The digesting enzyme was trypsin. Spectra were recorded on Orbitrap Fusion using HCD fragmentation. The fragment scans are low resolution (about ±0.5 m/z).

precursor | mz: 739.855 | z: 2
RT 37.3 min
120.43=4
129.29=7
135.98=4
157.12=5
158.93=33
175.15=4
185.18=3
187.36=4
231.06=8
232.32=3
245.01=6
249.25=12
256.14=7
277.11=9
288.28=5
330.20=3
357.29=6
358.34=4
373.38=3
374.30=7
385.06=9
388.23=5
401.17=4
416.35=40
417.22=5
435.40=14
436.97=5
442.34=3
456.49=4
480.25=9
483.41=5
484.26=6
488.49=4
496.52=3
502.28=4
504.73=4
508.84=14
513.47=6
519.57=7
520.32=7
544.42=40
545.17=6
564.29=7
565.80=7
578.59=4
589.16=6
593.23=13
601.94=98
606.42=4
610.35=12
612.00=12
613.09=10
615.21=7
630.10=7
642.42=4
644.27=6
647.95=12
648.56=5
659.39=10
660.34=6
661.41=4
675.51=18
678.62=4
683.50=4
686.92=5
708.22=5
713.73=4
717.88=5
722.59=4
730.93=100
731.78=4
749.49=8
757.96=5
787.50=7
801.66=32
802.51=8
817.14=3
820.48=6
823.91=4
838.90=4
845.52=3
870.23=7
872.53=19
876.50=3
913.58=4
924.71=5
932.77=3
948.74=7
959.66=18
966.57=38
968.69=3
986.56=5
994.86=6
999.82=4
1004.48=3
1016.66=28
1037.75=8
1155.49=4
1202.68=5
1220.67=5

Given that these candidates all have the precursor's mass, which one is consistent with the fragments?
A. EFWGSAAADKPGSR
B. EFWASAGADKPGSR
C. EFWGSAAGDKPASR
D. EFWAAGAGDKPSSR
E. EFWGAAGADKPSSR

EFWGSAAADKPGSR, listed as A. Matched b and y ions per candidate: 20 for A, 13 for B, 16 for C, 10 for D and 12 for E.

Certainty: near certain
Fragment matches:
730.93 p-H2O++
601.94 y12++
416.35 y4+
544.42 y5+
801.66 y8+
1016.66 y11+
872.53 y9+
675.51 y13++
959.66 y10+
508.84 y11++
435.40 a3+
249.25 a2+
659.39 y6+
480.25 y10++
277.11 b2+
749.49 b7+
520.32 b4+
820.48 b8+
1202.68 y12+
417.22 y4+ 13C
642.42 y6-NH3+
175.15 y1+
502.28 b4-H2O+